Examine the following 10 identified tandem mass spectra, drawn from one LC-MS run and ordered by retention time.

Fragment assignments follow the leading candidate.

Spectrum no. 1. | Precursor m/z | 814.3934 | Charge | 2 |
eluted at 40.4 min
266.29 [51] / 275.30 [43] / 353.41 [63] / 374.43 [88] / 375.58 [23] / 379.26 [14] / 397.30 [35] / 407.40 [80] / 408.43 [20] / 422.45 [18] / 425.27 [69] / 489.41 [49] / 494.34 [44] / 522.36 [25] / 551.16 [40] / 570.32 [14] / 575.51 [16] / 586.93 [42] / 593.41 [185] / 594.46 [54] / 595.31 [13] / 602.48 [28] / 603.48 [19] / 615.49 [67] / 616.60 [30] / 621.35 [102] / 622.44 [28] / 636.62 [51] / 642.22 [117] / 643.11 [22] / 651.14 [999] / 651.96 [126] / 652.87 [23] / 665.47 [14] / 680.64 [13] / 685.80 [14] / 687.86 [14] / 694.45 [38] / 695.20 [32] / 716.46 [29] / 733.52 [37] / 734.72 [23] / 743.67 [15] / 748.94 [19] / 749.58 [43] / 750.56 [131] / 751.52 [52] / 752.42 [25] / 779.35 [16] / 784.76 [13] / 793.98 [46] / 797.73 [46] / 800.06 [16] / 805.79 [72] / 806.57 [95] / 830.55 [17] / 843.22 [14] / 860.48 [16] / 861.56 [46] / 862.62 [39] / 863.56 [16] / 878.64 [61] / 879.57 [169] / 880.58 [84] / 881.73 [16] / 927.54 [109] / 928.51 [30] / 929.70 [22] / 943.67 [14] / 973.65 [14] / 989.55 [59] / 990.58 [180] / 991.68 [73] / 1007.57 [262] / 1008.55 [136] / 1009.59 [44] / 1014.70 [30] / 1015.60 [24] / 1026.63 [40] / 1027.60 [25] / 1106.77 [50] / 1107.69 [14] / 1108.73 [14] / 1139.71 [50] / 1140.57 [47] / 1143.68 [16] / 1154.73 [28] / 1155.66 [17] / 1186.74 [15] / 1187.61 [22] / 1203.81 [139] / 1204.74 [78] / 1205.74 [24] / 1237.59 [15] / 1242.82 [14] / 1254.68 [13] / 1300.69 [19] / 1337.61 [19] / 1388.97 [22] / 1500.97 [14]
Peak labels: 593.41 (a5) | 602.48 (y5) | 621.35 (b5) | 622.44 (b5 iso1) | 733.52 (b6-NH3) | 734.72 (b6-NH3 iso1) | 749.58 (y6) | 750.56 (b6 or y12²⁺) | 878.64 (y7) | 879.57 (b7) | 880.58 (b7 iso1) | 989.55 (y8-H2O) | 990.58 (y8-NH3) | 991.68 (y8-NH3 iso1) | 1007.57 (y8) | 1026.63 (b8) | 1027.60 (b8 iso1) | 1154.73 (b9) | 1155.66 (b9 iso1)
Rank 1: QFEESEEFQTLLK
P(correct): 0.90

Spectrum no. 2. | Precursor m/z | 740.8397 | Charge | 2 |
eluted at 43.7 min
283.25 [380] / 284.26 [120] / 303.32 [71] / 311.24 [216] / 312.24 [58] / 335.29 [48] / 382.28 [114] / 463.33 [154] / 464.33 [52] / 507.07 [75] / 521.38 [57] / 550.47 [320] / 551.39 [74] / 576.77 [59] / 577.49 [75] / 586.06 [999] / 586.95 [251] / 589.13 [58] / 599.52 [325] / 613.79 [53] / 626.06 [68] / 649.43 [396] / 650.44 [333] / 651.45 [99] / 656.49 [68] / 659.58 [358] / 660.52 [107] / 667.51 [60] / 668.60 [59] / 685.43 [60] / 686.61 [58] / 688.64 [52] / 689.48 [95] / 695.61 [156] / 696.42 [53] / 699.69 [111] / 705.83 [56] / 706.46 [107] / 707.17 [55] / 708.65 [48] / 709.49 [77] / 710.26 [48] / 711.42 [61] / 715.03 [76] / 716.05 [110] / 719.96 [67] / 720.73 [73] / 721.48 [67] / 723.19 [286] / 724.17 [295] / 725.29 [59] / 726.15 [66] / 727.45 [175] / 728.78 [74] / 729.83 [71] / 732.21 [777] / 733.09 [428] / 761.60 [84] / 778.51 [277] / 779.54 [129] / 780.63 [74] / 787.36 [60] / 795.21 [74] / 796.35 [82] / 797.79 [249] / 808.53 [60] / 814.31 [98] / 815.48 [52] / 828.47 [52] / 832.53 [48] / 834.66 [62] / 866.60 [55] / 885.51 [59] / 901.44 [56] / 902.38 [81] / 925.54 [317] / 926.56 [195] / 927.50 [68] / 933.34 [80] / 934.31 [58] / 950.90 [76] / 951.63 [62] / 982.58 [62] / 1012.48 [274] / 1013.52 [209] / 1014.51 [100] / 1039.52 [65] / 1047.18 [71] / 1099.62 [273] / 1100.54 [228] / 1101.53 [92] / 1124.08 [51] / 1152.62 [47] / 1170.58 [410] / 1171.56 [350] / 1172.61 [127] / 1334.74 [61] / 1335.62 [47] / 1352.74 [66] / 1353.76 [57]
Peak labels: 283.25 (a2) | 303.32 (y2) | 311.24 (b2) | 382.28 (b3) | 463.33 (y3) | 464.33 (y3 iso1) | 550.47 (y8²⁺) | 586.06 (y9²⁺) | 649.43 (y4) | 659.58 (y10²⁺) | 685.43 (b6-H2O) | 732.21 (parent-H2O²⁺) | 778.51 (y5) | 779.54 (y5 iso1) | 832.53 (b7) | 925.54 (y6) | 926.56 (y6 iso1) | 1012.48 (y7) | 1013.52 (y7 iso1) | 1099.62 (y8) | 1100.54 (y8 iso1) | 1152.62 (y9-H2O) | 1170.58 (y9) | 1171.56 (y9 iso1) | 1334.74 (b10) | 1335.62 (b10 iso1)
Rank 1: YFASSFEWC[Carbamidomethyl]RK
P(correct): 0.99

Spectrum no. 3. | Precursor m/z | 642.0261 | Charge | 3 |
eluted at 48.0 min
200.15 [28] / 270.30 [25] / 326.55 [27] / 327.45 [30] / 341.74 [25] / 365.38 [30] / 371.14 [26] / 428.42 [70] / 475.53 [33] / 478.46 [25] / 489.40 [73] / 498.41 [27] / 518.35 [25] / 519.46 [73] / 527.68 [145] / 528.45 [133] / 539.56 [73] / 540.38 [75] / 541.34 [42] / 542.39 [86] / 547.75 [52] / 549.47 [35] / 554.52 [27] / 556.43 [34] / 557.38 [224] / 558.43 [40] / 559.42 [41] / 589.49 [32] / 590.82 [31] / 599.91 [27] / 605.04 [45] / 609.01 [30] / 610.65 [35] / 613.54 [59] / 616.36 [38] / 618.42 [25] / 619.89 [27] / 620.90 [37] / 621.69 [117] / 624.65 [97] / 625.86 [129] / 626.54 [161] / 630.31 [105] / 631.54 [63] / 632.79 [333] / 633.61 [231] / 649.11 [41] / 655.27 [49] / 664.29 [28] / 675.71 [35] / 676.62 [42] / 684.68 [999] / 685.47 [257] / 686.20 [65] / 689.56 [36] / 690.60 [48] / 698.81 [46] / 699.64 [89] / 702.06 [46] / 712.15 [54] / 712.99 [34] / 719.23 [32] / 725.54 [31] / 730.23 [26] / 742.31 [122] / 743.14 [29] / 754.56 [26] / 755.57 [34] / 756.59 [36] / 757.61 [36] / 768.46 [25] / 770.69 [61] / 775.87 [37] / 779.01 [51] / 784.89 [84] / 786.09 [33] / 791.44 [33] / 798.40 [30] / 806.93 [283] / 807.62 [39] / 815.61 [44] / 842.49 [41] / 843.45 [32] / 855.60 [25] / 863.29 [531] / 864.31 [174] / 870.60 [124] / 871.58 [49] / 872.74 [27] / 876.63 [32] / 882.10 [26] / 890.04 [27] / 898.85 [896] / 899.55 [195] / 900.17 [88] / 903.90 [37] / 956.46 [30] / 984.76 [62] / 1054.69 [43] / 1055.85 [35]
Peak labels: 200.15 (b2) | 489.40 (y4) | 527.68 (b9²⁺) | 557.38 (b5) | 558.43 (b5 iso1) | 684.68 (y12²⁺) | 699.64 (y6) | 742.31 (y13²⁺) | 863.29 (y15²⁺) | 870.60 (y8) | 871.58 (y8 iso1) | 898.85 (y16²⁺) | 1054.69 (b9) | 1055.85 (b9 iso1)
Rank 1: KALEDIRLDGNPINLSR
P(correct): 0.99

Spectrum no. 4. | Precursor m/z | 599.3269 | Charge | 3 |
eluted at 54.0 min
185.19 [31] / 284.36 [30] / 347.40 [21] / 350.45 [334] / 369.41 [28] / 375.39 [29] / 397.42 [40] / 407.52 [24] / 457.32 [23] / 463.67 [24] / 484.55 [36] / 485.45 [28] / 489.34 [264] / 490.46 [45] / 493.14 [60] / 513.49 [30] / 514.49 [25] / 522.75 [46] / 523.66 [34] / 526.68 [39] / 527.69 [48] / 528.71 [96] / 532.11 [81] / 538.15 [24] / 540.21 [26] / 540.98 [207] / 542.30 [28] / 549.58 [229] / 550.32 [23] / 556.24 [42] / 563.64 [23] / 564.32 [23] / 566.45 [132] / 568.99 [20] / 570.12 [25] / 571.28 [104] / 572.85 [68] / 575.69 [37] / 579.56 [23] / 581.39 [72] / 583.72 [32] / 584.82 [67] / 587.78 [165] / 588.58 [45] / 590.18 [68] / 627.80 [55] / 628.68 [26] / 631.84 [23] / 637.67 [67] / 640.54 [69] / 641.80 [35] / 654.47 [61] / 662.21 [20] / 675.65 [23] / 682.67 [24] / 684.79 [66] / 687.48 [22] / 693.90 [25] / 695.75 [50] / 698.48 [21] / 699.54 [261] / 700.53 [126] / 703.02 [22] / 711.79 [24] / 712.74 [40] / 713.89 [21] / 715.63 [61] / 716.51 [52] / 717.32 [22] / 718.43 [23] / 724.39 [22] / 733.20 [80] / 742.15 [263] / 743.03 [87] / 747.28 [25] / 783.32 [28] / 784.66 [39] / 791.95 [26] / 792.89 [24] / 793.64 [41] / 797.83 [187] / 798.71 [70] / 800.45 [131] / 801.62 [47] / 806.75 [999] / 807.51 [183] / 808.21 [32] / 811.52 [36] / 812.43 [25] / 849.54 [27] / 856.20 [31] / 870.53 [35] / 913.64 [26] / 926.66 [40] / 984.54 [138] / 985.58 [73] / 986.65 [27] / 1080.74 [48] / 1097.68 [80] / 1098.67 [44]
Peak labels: 185.19 (b2) | 375.39 (y3) | 489.34 (y4) | 490.46 (y4 iso1) | 542.30 (b5) | 549.58 (b10²⁺) | 698.48 (b6) | 699.54 (y6) | 700.53 (y6 iso1) | 733.20 (y13-H2O²⁺) | 742.15 (y13²⁺) | 797.83 (y14-H2O²⁺ or y14-NH3²⁺) | 806.75 (y14²⁺) | 870.53 (y8) | 926.66 (b8) | 1097.68 (b10)
Rank 1: ALEDIRLDGNPINLSR
P(correct): 0.99

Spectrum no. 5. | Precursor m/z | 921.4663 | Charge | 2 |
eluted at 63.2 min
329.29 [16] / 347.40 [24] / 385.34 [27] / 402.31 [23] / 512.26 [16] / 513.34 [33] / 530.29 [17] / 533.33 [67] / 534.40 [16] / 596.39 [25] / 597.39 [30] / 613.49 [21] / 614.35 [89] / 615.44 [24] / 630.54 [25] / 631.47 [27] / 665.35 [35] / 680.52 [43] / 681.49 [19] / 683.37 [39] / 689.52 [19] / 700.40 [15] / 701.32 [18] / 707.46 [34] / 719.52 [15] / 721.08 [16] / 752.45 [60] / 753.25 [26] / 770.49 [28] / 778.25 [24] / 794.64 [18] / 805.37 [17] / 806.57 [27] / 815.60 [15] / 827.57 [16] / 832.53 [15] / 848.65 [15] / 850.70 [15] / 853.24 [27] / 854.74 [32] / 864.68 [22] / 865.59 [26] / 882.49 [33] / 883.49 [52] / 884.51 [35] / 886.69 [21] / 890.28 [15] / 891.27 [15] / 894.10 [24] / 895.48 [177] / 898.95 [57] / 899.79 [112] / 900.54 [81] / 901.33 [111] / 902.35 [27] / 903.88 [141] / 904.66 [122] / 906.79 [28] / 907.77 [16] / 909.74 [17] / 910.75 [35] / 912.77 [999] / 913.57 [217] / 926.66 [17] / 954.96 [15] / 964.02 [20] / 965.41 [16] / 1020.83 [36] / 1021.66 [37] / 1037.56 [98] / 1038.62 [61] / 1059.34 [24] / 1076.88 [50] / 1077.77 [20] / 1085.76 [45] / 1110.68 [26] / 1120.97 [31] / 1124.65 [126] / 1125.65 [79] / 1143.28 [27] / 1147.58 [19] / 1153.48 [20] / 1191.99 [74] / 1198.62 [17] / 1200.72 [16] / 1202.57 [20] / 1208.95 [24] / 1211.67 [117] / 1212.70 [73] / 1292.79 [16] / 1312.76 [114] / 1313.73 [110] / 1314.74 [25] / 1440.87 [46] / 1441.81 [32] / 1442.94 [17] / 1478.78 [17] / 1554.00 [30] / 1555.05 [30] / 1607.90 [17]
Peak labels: 385.34 (b3-NH3) | 402.31 (b3) | 513.34 (b4-NH3) | 533.33 (y5) | 534.40 (y5 iso1) | 614.35 (b5-NH3) | 615.44 (b5-NH3 iso1) | 631.47 (b5) | 680.52 (y6) | 681.49 (y6 iso1) | 900.54 (b8-H2O) | 901.33 (b8-NH3) | 902.35 (b8-NH3 iso1) | 912.77 (parent-H2O²⁺) | 1037.56 (y9) | 1038.62 (y9 iso1) | 1124.65 (y10) | 1125.65 (y10 iso1) | 1211.67 (y11) | 1212.70 (y11 iso1) | 1312.76 (y12) | 1313.73 (y12 iso1) | 1440.87 (y13) | 1441.81 (y13 iso1) | 1554.00 (y14) | 1555.05 (y14 iso1)
Rank 1: QC[Carbamidomethyl]LQTSSLPFFSVEAK
P(correct): 0.90

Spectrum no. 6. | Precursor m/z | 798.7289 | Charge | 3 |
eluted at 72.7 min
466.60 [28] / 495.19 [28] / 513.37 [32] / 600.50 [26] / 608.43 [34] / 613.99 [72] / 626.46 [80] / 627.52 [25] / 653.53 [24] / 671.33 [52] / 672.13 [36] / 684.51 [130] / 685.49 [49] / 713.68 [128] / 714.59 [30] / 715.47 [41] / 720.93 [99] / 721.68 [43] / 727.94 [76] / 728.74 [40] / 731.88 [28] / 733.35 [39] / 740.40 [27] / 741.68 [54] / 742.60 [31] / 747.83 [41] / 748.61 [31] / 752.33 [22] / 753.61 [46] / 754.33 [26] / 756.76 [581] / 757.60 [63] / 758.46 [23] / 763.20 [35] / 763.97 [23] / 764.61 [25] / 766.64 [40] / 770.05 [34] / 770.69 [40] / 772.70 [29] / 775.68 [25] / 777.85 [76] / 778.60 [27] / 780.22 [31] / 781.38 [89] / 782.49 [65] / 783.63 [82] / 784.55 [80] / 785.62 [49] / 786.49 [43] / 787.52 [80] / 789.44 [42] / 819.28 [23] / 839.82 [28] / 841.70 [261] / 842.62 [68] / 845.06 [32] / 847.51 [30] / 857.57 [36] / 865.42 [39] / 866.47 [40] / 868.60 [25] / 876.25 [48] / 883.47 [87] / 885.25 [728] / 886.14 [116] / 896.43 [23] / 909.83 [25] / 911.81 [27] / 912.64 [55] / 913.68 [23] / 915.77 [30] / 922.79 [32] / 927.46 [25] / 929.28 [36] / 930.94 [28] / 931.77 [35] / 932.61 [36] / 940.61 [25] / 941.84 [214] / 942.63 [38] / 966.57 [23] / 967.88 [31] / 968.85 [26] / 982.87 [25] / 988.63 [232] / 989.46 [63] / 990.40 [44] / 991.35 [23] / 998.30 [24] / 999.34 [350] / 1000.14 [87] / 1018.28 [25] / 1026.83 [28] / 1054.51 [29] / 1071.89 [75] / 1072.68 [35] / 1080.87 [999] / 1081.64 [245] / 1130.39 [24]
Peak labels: 513.37 (b4) | 626.46 (b5) | 627.52 (b5 iso1) | 684.51 (y5) | 720.93 (y19³⁺) | 756.76 (y13²⁺) | 841.70 (y15²⁺) | 883.47 (b8) | 885.25 (y16²⁺) | 940.61 (b9) | 941.84 (y17²⁺) | 999.34 (y18²⁺) | 1080.87 (y19²⁺)
Rank 1: SFYDLSAVGLDGEKIDFNTFR
P(correct): 0.99

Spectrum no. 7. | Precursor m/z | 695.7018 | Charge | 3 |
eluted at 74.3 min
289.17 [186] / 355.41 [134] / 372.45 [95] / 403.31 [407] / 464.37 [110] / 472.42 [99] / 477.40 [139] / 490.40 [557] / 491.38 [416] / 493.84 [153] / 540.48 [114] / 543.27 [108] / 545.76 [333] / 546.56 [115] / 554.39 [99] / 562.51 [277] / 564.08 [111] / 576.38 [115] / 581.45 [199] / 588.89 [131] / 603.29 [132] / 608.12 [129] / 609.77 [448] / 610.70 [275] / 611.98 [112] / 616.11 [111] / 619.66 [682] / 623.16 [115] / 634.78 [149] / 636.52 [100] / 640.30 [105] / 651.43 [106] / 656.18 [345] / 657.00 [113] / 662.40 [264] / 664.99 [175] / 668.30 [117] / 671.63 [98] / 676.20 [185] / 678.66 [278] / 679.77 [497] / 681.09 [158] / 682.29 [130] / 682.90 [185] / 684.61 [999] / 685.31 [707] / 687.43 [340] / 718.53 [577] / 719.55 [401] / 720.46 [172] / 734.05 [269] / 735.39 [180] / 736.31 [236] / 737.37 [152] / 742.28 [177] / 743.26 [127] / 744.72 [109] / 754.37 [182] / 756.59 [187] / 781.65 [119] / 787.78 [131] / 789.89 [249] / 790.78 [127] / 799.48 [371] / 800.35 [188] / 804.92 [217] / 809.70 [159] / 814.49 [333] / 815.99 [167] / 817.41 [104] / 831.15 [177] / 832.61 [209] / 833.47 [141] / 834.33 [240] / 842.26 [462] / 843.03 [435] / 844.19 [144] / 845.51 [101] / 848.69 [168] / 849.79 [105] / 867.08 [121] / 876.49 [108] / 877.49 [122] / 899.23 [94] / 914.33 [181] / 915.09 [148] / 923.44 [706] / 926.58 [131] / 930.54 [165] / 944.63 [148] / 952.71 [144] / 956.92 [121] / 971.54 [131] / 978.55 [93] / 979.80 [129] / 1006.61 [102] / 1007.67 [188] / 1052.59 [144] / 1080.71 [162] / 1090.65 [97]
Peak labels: 289.17 (y2) | 403.31 (y3) | 490.40 (y4) | 540.48 (y9²⁺) | 581.45 (b5) | 603.29 (y5) | 678.66 (b6) | 684.61 (b12²⁺) | 718.53 (y6) | 742.28 (b13²⁺) | 809.70 (y14²⁺) | 842.26 (b15²⁺) | 899.23 (b16²⁺) | 978.55 (y8) | 1006.61 (b9)
Rank 1: QLPELPNTLTFIDISNNR
P(correct): 0.90

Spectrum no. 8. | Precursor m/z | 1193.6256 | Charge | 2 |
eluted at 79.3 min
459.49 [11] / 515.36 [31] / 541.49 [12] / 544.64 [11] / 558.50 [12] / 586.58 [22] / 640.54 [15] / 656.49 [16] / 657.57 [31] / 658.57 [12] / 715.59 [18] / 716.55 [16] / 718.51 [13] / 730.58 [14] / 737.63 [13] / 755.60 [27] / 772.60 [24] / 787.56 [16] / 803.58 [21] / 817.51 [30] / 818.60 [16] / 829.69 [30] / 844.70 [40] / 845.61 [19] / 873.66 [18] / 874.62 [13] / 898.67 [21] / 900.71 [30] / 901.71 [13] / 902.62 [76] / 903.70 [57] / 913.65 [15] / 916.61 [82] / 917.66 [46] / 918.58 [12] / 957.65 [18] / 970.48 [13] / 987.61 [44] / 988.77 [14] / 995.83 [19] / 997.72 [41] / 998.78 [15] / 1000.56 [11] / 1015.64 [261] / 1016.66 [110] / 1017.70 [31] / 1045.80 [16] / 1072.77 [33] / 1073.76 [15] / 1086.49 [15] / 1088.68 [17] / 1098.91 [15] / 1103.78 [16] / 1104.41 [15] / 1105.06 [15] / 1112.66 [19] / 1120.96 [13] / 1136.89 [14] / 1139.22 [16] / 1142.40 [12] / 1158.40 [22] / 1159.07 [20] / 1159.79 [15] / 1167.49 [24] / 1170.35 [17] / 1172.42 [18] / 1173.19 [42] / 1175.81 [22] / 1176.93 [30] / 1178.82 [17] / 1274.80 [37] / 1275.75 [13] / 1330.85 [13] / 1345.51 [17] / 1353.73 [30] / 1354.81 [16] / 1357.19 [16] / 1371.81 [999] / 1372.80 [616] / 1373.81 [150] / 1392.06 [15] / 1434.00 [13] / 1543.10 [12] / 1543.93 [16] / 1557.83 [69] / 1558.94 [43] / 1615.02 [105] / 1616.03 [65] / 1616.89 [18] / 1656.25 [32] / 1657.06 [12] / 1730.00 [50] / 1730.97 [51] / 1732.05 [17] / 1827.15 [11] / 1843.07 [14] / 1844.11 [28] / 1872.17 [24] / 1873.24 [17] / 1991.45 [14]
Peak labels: 515.36 (y5) | 586.58 (y6) | 657.57 (b6) | 658.57 (b6 iso1) | 755.60 (b7-NH3) | 772.60 (b7) | 829.69 (b8) | 844.70 (y8) | 845.61 (y8 iso1) | 987.61 (a9) | 997.72 (b9-H2O) | 998.78 (b9-H2O iso1) | 1015.64 (b9) | 1016.66 (b9 iso1) | 1072.77 (y10) | 1073.76 (y10 iso1) | 1274.80 (y12) | 1275.75 (y12 iso1) | 1353.73 (y13-H2O) | 1371.81 (y13) | 1372.80 (y13 iso1) | 1557.83 (y14) | 1558.94 (y14 iso1) | 1615.02 (y15) | 1616.03 (y15 iso1) | 1730.00 (y16) | 1730.97 (y16 iso1) | 1844.11 (a17) | 1872.17 (b17) | 1873.24 (b17 iso1)
Rank 1: VVVVFIDGWPSDDIEEAGIVAR
P(correct): 0.99

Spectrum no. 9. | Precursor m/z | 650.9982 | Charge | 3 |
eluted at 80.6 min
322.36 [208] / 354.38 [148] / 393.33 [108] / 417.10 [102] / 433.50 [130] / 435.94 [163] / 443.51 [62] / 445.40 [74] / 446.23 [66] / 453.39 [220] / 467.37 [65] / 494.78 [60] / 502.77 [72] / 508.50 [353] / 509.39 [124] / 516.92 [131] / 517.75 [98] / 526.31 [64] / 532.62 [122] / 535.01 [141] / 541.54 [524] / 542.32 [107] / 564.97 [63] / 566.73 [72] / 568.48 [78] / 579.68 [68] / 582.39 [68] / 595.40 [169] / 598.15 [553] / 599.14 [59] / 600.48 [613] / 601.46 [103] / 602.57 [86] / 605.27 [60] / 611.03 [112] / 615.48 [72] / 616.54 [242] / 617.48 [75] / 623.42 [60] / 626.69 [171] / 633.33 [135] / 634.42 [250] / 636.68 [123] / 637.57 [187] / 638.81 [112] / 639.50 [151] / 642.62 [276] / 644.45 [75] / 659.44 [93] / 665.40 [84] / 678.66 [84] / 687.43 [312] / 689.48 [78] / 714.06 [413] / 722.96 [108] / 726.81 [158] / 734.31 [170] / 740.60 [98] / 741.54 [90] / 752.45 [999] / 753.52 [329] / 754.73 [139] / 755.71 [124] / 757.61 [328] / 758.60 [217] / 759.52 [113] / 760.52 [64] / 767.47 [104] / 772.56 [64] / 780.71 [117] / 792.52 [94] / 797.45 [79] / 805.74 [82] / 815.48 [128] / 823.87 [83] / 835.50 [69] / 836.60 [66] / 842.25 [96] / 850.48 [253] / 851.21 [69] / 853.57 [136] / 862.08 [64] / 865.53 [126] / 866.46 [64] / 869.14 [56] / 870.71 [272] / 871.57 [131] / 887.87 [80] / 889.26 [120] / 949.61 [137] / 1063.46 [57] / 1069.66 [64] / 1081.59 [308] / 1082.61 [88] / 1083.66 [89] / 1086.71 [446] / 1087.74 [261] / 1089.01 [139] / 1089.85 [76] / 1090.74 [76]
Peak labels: 322.36 (y2) | 393.33 (y3) | 433.50 (y7²⁺) | 435.94 (b8²⁺) | 443.51 (b4) | 508.50 (y4) | 509.39 (y4 iso1) | 541.54 (y9²⁺) | 598.15 (y10²⁺) | 600.48 (b11²⁺) | 616.54 (a6) | 637.57 (y5) | 644.45 (b6) | 740.60 (b7-NH3) | 752.45 (y6) | 753.52 (y6 iso1) | 757.61 (b7) | 805.74 (y14²⁺) | 815.48 (b15²⁺) | 862.08 (y15²⁺) | 865.53 (y7) | 866.46 (y7 iso1) | 870.71 (b8) | 871.57 (b8 iso1) | 889.26 (b16²⁺) | 1081.59 (y9) | 1082.61 (y9 iso1) | 1086.71 (b10) | 1087.74 (b10 iso1)
Rank 1: IDLTSNLISEIDEDAFR
P(correct): 0.90

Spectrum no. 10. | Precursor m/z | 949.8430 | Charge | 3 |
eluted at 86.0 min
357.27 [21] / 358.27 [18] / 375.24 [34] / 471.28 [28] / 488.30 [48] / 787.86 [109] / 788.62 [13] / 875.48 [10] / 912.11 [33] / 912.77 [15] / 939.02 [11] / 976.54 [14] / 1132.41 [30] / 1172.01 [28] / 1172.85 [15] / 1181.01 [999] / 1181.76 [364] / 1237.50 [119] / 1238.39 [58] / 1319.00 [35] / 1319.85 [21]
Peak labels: 357.27 (b3-H2O) | 375.24 (b3) | 471.28 (b4-NH3) | 488.30 (b4) | 787.86 (y21³⁺) | 875.48 (y8) | 976.54 (y9) | 1132.41 (y20²⁺) | 1181.01 (y21²⁺) | 1237.50 (y22²⁺) | 1319.00 (y23²⁺)
Rank 1: NPYLPPETITYLKDILTSNGIDIEK
P(correct): 0.90

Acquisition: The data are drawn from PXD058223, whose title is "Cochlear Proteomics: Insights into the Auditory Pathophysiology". Sample organism: Mus musculus. Cochlear proteomes of adult mice with normal hearing and with noise-induced hearing loss (after 130 dB SPL white noise) were compared, with neonatal mice as a third group. The aim was to find proteins and pathways linked to hearing loss and regeneration. Cochleae lysed in 8 M urea, reduced with DTT, alkylated with iodoacetamide, trypsin digested, C18 desalted; nano-LC-MS/MS on an LTQ Orbitrap Velos, data-dependent acquisition, label-free quantification. The protein sample was treated with trypsin for digestion. Recorded with CID fragmentation (instrument: LTQ Orbitrap Velos). Expect fragment mass errors of up to 0.5 m/z.